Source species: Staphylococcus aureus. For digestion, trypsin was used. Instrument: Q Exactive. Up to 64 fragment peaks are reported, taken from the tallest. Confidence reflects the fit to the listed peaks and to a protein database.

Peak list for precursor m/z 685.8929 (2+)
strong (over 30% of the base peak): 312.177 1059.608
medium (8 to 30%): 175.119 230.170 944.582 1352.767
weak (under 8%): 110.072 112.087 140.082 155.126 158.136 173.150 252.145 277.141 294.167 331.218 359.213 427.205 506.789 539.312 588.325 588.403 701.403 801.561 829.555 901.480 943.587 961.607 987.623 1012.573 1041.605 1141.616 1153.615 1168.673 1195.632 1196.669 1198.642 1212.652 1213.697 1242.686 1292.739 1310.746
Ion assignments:
ion	m/z
Imm-H	110.072
Imm-R-NH3	112.087
y1	175.119
cleaved tag	230.170
y2-H2O	294.167
y2	312.177
a1	331.218
b1	359.213
y3	427.205
y6++	506.789
internal-IK[TMT6plex]DD	701.403
a3	801.561
b3	829.555
b4	944.582
y6	1012.573
b5-H2O	1041.605
b5	1059.608
a6	1168.673
b6	1196.669
Peptide matches:
#1 [TMT6plex]-EIK[TMT6plex]DDHR - 99%
Mods: a TMT 6/10/11-plex tag on the N-terminus and a TMT 6/10/11-plex tag on K3; Chemical formula: C53[13C]8H101N15[15N]2O18; Theoretical neutral mass: 1369.7720 Da; Order not fixed by the main ion series: I2-K3